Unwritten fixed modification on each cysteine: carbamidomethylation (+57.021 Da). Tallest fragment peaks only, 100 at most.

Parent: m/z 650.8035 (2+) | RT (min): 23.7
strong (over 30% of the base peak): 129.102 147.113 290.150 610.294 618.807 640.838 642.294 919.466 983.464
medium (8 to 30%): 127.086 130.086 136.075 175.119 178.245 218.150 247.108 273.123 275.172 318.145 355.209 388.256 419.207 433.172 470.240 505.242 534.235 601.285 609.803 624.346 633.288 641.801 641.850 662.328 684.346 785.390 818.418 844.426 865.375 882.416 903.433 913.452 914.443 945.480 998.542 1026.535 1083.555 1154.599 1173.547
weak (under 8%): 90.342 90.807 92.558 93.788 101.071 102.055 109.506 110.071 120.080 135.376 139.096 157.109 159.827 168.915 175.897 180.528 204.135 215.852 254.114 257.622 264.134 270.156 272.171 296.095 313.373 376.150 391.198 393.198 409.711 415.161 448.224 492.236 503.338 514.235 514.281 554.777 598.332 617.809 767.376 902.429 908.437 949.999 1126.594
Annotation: imm. Q at 101.07, a(1) at 127.09, imm. Y at 136.08, y(1)-H2O at 157.11, y(1) at 175.12, y(2) at 272.17, a(2) at 290.15, b(2) at 318.15, y(3)-CH4SO at 355.21, a(3) at 391.20, y(3) at 419.21, y(4)-CH4SO at 470.24, y(8)++ at 492.24, y(4) at 534.24, y(5)-CH4SO at 598.33, prec-CH4SO++ at 618.81, prec-H2O++ at 641.80, prec-NH3++ at 642.29, y(5) at 662.33, b(6) at 767.38, y(7)-CH4SO at 818.42, b(7)-NH3 at 865.38, y(8)-CH4SO at 919.47, y(8) at 983.46
Candidate: [+26.0157]-QYTGYKDM[+15.9949]PR
Est. probability: 55%
Runners-up: other, probability 45%
Measured neutral mass: 1299.592 Da

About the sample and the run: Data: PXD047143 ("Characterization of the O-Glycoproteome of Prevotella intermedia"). Sample organism: Prevotella intermedia ATCC 25611 = DSM 20706. Experimental condition: strain: ATCC 25611. Digest: trypsin. Run on Orbitrap Fusion Lumos.